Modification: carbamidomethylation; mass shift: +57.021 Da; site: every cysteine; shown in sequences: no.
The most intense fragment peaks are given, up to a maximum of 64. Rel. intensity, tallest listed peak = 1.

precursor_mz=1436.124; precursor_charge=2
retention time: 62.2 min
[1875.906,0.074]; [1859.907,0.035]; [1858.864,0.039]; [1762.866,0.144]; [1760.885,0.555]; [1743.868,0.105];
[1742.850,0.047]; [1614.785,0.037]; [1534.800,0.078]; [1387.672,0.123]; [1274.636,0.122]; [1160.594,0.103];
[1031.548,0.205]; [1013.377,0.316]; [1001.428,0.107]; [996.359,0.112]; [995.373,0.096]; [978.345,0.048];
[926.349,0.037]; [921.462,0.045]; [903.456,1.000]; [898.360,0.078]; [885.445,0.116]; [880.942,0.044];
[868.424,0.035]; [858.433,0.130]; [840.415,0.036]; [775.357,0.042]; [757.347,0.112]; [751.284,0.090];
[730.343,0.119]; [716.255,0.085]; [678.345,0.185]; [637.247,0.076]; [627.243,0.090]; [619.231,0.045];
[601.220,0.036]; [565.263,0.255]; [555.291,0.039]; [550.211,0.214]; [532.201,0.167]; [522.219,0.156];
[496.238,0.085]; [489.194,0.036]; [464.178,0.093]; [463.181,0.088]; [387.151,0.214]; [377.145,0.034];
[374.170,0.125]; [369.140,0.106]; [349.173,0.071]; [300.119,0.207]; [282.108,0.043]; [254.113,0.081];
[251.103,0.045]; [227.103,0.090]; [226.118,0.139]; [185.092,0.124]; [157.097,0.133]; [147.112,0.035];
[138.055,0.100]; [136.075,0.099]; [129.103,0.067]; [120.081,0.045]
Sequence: SPSDYSNFDPEFLNEKPQLS(+79.97)FSDK - high, 98%
Modified residues: phosphorylation on S20
Elemental formula: C125H180N29O47P
Intensity explained: 82%
Neutral mass: 2870.233 Da
Peaks accounted for:
y1 +K 147.112
y3 +SD 349.173
y4 +F 496.238
y8 1001.428
y15 1858.864
b2 +SP 185.092
b4 +SD 387.151
b5 +Y 550.211
b6 +S 637.247
b7 +N 751.284
b8 +F 898.360
b9 +D 1013.377
y1-H2O 129.103
y5-H3PO4 565.263
y6-H3PO4 678.345
y8-H3PO4 903.456
y9-H3PO4 1031.548
y10-H3PO4 1160.594
y11-H3PO4 1274.636
y13-H3PO4 1534.800
y13-H2O 1614.785
y15-H3PO4 1760.885
y15-H3PO4 2+ 880.942
y16-H3PO4 1875.906
b3-H2O 254.113
b4-H2O 369.140
b5-H2O 532.201
b6-H2O 619.231
b9-H2O 995.373
b9-NH3 996.359
a2 157.097
a5 522.219
internal-PQ 226.118
internal-PE 227.103
internal-YS 251.103
internal-PSD-H2O 282.108
internal-PSD 300.119
internal-PEF 374.170
internal-NFD 377.145
internal-PSDY 463.181
internal-SNFD 464.178
internal-FDPE 489.194
internal-PEFLNE 730.343
Imm-F 120.081
Imm-Y 136.075

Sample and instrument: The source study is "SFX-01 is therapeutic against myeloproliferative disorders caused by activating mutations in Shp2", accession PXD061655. Taxonomy: Mus musculus. Experimental condition: material: CD11b+ myeloid bone marrow cells; genotype: Ptpn11 D61G heterozygous; time: 2 h; medium: serum-free medium; extract: TiO2-enriched phosphopeptides. Protease: trypsin. Spectrometer: Q Exactive.